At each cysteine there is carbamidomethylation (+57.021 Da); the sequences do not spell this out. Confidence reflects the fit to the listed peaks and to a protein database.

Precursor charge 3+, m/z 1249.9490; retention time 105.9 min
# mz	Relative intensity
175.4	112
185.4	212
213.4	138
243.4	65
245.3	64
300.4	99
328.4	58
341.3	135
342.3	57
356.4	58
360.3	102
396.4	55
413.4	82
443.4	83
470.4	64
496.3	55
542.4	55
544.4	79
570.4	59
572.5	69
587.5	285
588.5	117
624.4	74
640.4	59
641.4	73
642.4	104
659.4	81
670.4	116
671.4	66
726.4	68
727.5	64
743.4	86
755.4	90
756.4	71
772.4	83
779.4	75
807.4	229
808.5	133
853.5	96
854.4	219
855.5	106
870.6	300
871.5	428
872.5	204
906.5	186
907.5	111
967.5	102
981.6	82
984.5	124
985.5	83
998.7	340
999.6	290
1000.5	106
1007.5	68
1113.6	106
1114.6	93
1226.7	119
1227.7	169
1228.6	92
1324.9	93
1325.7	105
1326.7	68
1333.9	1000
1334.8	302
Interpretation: IVDDEGNQLVPGADEAEHVTGYLVLDQPWPAMLR (90%)
Mods: none; Elemental formula: C166H255N43O54S; Calculated mass: 3746.8250 Da; Precursor mass error: +0.0 ppm; Cleavages seen: 14 of 33; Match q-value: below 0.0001; Protein: Acetyl-coenzyme A synthetase (acsA, A0R5G1); Species: Mycolicibacterium smegmatis; Precursor neutral mass: 3746.825 Da
Peak annotations: {"y1": 175.4, "a2": 185.4, "b2": 213.4, "a3": 300.4, "b3": 328.4, "b4": 443.4, "a5": 544.4, "y5-NH3": 570.4, "b5": 572.5, "y5": 587.5, "y5 13C": 588.5, "b7-NH3": 726.4, "b7": 743.4, "b8-H2O or y7-NH3": 853.5, "b8-NH3": 854.4, "b8-NH3 13C": 855.5, "y7": 870.6, "b8": 871.5, "b8 13C": 872.5, "b9-NH3": 967.5, "y8-NH3": 981.6, "b9": 984.5, "b9 13C": 985.5, "y8": 998.7, "y9": 1113.6, "y9 13C": 1114.6, "y10": 1226.7, "y11": 1325.7, "y11 13C": 1326.7}

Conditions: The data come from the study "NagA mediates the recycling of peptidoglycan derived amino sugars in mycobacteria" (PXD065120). Species sampled: Mycolicibacterium smegmatis. Cells grown in 7H9 to OD600 0.8, lysed by lysozyme, bead-beating and sonication; proteins run briefly on SDS-PAGE, in-gel trypsin digestion; nanoLC on Orbitrap Fusion, HCD, label-free. Conditions of this sample: material: whole cells; medium: Middlebrook 7H9; time: mid-exponential phase (OD600 0.8); genotype: nagA deletion mutant. Digested with trypsin. The instrument was Orbitrap Fusion. MS2 resolution: low (0.5 m/z tolerance).